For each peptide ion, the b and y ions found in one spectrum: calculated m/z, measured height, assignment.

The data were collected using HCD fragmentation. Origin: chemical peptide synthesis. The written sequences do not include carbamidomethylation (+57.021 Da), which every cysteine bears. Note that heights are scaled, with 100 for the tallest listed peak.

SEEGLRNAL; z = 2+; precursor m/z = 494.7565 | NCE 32
132.102[9%] "y1"
203.139[3%] "y2"
217.082[51%] "b2"
346.124[3%] "b3"
393.691[1%] "b7++"
403.146[1%] "b4"
473.283[14%] "y4"
586.367[7%] "y5"
643.389[64%] "y6"
672.331[4%] "b6"
772.431[100%] "y7"
786.374[6%] "b7"
857.411[6%] "b8"
901.474[3%] "y8"

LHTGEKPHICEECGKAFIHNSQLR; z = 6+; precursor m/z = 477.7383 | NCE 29
175.119[27%] "y1"
251.150[90%] "b2"
252.150[13%] "y4++"
288.203[17%] "y2"
300.828[7%] "b8+++"
352.198[13%] "b3"
377.701[37%] "y6++"
409.219[7%] "b4"
416.262[20%] "y3"
424.239[7%] "y11+++"
434.243[10%] "y7++"
450.738[43%] "b8++"
477.582[63%] "y12+++"
503.294[80%] "y4"
507.778[13%] "y8++"
520.596[7%] "y13+++"
538.262[27%] "b5"
543.296[43%] "y9++"
563.611[17%] "y14+++"
587.295[10%] "b10++"
616.622[17%] "b16+++"
616.954[57%] "y15+++"
617.337[100%] "y5"
635.854[10%] "y11++"
651.817[10%] "b11++"
654.649[13%] "y16+++"
665.645[40%] "b17+++"
700.335[7%] "y17+++"
703.340[7%] "b18+++"
715.870[13%] "y12++"
732.686[10%] "y18+++"
754.395[20%] "y6"
780.391[13%] "y13++"
844.912[10%] "y14++"
867.480[7%] "y7"

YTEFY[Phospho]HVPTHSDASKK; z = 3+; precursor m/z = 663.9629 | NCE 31
147.113[40%] "y1"
265.118[44%] "b2"
275.208[7%] "y2"
362.240[6%] "y3"
386.701[17%] "y7++"
394.161[8%] "b3"
433.277[22%] "y4"
485.751[39%] "y9++"
535.285[6%] "y10++"
548.304[9%] "y5"
635.336[30%] "y6"
725.330[24%] "y12++"
772.395[8%] "y7"
779.306[9%] "b12++"
798.864[52%] "y13++"
858.341[8%] "b14++"
863.385[66%] "y14++"
913.909[71%] "y15++"
921.318[18%] "b6"
970.495[100%] "y9"
1020.386[21%] "b7"